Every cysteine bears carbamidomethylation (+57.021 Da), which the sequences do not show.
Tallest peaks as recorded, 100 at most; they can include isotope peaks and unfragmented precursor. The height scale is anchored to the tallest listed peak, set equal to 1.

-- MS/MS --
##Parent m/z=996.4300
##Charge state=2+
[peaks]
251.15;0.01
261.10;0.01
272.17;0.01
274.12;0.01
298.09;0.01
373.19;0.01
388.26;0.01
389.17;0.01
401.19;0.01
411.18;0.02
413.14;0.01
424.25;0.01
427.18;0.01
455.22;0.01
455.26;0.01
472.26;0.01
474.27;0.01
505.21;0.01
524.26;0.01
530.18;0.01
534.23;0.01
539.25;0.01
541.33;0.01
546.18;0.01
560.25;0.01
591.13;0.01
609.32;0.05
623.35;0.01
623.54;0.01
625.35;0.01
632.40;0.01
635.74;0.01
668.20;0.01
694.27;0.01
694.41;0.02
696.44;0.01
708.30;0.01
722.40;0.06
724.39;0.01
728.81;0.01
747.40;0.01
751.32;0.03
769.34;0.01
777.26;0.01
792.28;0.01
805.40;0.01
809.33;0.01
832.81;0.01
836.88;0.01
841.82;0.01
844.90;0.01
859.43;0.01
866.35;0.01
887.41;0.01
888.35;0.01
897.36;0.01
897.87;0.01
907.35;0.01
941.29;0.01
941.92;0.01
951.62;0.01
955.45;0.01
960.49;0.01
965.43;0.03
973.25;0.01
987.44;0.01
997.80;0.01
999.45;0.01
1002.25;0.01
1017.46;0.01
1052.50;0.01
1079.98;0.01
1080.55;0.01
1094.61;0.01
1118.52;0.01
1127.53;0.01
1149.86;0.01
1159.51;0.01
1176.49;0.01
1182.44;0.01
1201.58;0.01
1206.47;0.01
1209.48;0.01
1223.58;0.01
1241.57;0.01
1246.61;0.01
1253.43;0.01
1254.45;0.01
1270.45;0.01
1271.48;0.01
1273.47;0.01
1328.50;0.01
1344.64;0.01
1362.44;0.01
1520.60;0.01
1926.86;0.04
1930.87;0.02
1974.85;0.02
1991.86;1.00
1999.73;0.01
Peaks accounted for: y7 at 751.32; y8 at 866.35; y11 at 1270.45; y11 2+ at 635.74; y13 at 1520.60; y15 2+ at 897.36; b4 at 472.26; b5 at 609.32; b6 at 722.40; b10 at 1241.57; y11-CH4SO at 1206.47; y11-NH3 at 1253.43; y15-H2O 2+ at 888.35; a6 at 694.41; precursor-H2O 2+ at 987.44; precursor at 1991.86
Sequence: VVICHLPCM(+15.99)N(+0.98)GGQCSSR
Match probability: 0.70
Also possible: VVICHLP(+15.99)CMN(+0.98)GGQCSSR (prob. 0.20)
Precursor neutral mass: 1990.845 Da

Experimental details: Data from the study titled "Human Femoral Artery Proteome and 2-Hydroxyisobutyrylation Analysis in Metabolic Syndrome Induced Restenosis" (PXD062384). The sample was sourced from Homo sapiens. Digestion of the proteins employed trypsin. Instrument for these spectra: timsTOF Pro. Fragments with a clear isotope pattern were recalculated as singly charged ions.